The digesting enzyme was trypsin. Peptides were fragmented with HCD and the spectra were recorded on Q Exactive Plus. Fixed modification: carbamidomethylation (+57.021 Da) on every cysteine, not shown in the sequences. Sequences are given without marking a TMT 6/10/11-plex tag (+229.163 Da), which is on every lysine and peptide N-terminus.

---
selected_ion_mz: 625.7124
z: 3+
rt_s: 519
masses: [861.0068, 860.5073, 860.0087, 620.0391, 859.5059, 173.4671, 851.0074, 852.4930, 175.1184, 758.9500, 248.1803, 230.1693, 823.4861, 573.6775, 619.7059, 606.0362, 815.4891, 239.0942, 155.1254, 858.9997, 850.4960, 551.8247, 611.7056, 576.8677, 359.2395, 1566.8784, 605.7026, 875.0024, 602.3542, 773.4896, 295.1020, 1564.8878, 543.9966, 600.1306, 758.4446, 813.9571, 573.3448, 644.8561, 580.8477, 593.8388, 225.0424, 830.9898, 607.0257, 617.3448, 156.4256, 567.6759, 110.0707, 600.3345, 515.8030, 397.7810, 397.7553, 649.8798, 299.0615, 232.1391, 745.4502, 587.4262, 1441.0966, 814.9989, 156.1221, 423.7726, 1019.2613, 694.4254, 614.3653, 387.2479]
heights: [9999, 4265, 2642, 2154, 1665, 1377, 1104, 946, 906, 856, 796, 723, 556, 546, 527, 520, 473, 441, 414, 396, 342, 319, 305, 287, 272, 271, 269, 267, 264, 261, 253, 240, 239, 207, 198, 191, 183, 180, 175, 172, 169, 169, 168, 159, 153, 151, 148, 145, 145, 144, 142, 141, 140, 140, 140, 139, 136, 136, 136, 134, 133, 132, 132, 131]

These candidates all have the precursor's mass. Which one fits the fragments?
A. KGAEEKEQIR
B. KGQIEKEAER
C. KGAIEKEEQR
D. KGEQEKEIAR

The answer is D.

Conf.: firm
Marked peaks: y1 175.12; tag ion 230.17; y3 359.24; b3^2 387.25; b5^2 515.80; y7^2 551.82; b1 587.43; prec-H2O^3 619.71; prec-NH3^3 620.04; y9^2 644.86; b6^2 694.43; b7^2 758.95; b3 773.49; b8^2 815.49; b9^2 851.01